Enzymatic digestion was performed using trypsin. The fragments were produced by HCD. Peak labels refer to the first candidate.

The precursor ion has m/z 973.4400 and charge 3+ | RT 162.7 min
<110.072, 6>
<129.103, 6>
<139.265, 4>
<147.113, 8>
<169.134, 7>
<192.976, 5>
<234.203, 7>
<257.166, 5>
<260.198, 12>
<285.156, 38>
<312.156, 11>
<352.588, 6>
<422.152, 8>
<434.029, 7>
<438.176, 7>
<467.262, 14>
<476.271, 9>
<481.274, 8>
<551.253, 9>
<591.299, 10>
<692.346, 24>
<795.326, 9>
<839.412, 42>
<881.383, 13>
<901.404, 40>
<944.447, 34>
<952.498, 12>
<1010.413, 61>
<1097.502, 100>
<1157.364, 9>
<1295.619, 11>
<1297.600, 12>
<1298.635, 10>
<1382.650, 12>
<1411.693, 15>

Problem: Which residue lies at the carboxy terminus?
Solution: It is lysine (K).

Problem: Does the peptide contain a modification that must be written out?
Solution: Yes. On the peptide: carbamylation on the N-terminus.

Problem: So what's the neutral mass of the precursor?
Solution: The neutral mass is 2917.298 Da, from (m/z − 1.00728) × 3.

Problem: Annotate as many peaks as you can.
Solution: 147.113 y1 +K, 260.198 y2 +L, 476.271 y4 +TD, 591.299 y5 +D, 692.346 y6 +T, 839.412 y7 +F, 952.498 y8 +L, 1295.619 y11 +DNN, 1382.650 y12 +S, 438.176 b3 +[Carbamyl]-EQH, 551.253 b4 +L, 881.383 b7 +SEN, 1010.413 b8 +E, 129.103 y1-H2O, 312.156 PVD internal, 110.072 imm(H)

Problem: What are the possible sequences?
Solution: [Carbamyl]-EQHLSENEPVDTNSDNNLFTDTDLK (99%)